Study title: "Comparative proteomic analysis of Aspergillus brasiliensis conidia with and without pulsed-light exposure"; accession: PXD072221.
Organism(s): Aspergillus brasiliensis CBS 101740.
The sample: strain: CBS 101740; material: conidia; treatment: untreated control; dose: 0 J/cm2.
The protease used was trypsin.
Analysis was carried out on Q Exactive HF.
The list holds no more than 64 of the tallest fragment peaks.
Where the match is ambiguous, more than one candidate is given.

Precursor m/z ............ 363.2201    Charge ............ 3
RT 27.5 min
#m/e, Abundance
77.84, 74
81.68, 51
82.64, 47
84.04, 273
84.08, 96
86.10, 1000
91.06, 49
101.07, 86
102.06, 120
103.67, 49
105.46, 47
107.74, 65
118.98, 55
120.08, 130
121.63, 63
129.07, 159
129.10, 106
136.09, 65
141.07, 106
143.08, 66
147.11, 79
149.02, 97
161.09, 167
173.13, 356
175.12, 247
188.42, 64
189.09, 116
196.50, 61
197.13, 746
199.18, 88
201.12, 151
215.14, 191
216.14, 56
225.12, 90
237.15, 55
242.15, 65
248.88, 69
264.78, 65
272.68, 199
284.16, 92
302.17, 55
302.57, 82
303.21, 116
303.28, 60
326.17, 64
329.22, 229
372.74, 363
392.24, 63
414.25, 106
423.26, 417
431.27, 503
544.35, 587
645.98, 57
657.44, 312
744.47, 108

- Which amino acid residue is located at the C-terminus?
  Arginine, symbol R.

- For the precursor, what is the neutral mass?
  The expression (m/z − 1.00728) × 3 evaluates to 1086.638 Da.

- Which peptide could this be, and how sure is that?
  ELTSLIQKR
P(correct): 99%
Other possibilities: -

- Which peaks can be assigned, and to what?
  imm E-18 at 84.04 | imm K-17 at 84.08 | imm L/I at 86.10 | imm Q at 101.07 | a1 at 102.06 | internal TS-28 at 161.09 | internal SL-28 at 173.13 | y1 at 175.12 | internal TS at 189.09 | internal SL at 201.12 | a2 at 215.14 | y3^2+ at 216.14 | b2-18 at 225.12 | internal IQ at 242.15 | y4^2+ at 272.68 | internal LTS-18 at 284.16 | internal LTS at 302.17 | y2 at 303.21 | b3-18 at 326.17 | y5^2+ at 329.22 | y6^2+ at 372.74 | y3-17 at 414.25 | y7^2+ at 423.26 | y3 at 431.27 | y4 at 544.35 | y5 at 657.44 | y6 at 744.47

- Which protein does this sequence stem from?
  40S ribosomal protein S3 (ASPBRDRAFT_155391, A0A1L9UFR2), residues 71 to 79.

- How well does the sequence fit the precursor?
  The deviation from the calculated m/z of 363.2205 is -1.1 ppm.

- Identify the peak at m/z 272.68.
  m/z 272.68, ion y4^2+, the last 4 residues (IQKR), charge 2+.

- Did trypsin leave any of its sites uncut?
  1 found, after K8.